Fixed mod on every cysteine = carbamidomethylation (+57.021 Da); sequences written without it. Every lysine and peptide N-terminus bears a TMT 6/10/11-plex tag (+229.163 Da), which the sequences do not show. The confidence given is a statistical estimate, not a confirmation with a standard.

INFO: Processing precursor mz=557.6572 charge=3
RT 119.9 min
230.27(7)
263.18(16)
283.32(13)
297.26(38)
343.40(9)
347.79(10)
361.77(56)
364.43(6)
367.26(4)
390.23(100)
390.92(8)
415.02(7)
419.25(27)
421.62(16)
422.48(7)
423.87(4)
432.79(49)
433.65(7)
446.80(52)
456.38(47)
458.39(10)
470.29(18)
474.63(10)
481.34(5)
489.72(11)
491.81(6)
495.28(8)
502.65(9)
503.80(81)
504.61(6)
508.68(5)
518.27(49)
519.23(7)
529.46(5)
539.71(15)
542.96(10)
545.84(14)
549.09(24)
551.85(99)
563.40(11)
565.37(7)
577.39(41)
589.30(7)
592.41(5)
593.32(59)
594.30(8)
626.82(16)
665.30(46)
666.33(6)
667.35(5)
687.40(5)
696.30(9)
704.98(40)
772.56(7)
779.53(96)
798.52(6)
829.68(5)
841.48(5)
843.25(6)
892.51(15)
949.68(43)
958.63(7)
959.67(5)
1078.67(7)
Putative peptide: ILHEGLNFVRPF
P(correct): 99%
PTMs: only the fixed ones | Calculated mass: 1669.9507 Da | Mass error: -0.6 ppm | Bonds covered: 9 of 11 | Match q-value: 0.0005 | Species: Paratrimastix pyriformis | Observed mass: 1669.950 Da | Specificity: one end was not made by the enzyme
Labelled peaks:
y(2): 263.18
y(3): 419.25
y(4): 518.27
y(5): 665.30
y(8): 949.68
y(9): 1078.67
y(9) 2+: 539.71
b(1): 343.40
b(2): 456.38
b(3): 593.32
b(3) 2+: 297.26
b(4) 2+: 361.77
b(7) 2+: 503.80
b(8) 2+: 577.39
b(9) 2+: 626.82
b(10) 2+: 704.98
b(10) 3+: 470.29
b(11) 3+: 502.65
a(3): 565.37
y(6) 2+ or b(5) 2+: 390.23
y(7) 2+ or b(6) 2+: 446.80
b(5) or y(6): 779.53
y(7) or b(6): 892.51
p-H2O 3+: 551.85
y(4) isotope: 519.23
b(3) isotope: 594.30
y(5) isotope: 666.33

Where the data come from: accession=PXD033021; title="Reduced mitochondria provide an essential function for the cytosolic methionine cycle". Sampled organism(s): Paratrimastix pyriformis. Sample details: material: cells; tmt channels: differential centrifugation subcellular fractions (LOPIT). The digesting enzyme was trypsin. Measured on Orbitrap Fusion (CID). Fragment tolerance: 0.5 m/z.